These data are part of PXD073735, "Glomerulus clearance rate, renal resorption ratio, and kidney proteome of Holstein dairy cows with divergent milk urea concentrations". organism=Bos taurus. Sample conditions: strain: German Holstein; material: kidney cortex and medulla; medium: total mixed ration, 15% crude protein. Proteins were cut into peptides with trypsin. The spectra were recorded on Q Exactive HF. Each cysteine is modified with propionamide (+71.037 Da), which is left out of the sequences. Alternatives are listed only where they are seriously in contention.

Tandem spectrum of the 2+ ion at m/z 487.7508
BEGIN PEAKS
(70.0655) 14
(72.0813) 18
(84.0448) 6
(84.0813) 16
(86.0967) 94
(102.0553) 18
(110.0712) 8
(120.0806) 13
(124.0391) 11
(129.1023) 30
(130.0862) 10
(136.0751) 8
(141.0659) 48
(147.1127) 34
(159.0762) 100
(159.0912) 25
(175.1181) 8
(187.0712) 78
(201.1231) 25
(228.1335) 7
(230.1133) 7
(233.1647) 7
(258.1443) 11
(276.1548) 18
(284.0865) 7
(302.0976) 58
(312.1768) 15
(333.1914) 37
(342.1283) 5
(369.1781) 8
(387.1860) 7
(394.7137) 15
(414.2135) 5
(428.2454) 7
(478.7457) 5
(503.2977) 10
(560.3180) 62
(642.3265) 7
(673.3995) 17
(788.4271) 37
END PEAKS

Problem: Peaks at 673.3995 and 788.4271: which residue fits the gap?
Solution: The gap equals 115.0276 and corresponds to aspartate (D), which has a residue mass of 115.0269.

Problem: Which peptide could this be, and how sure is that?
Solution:
- GEDIGGLWK: 0.99

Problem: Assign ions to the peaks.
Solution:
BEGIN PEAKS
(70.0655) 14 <unassigned>
(72.0813) 18 <unassigned>
(84.0448) 6 <E-H2O immonium>
(84.0813) 16 <K-NH3 immonium>
(86.0967) 94 <L/I immonium>
(102.0553) 18 <E immonium>
(110.0712) 8 <unassigned>
(120.0806) 13 <unassigned>
(124.0391) 11 <unassigned>
(129.1023) 30 <y1-H2O+>
(130.0862) 10 <y1-NH3+>
(136.0751) 8 <unassigned>
(141.0659) 48 <unassigned>
(147.1127) 34 <y1+>
(159.0762) 100 <a2+>
(159.0912) 25 <W immonium>
(175.1181) 8 <unassigned>
(187.0712) 78 <b2+>
(201.1231) 25 <unassigned>
(228.1335) 7 <IGG internal>
(230.1133) 7 <unassigned>
(233.1647) 7 <unassigned>
(258.1443) 11 <unassigned>
(276.1548) 18 <unassigned>
(284.0865) 7 <b3-H2O+>
(302.0976) 58 <b3+>
(312.1768) 15 <unassigned>
(333.1914) 37 <y2+>
(342.1283) 5 <unassigned>
(369.1781) 8 <unassigned>
(387.1860) 7 <unassigned>
(394.7137) 15 <y7++>
(414.2135) 5 <GGLW internal>
(428.2454) 7 <unassigned>
(478.7457) 5 <parent-H2O++>
(503.2977) 10 <y4+>
(560.3180) 62 <y5+>
(642.3265) 7 <unassigned>
(673.3995) 17 <y6+>
(788.4271) 37 <y7+>
END PEAKS

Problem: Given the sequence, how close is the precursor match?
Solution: The calculated m/z comes out at 487.7507, for an error of +0.2 ppm.

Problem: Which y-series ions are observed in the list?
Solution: y1, y2, y4, y5, y6 and y7.

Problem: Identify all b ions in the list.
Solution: b2 and b3.

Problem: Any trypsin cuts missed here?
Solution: The peptide contains none.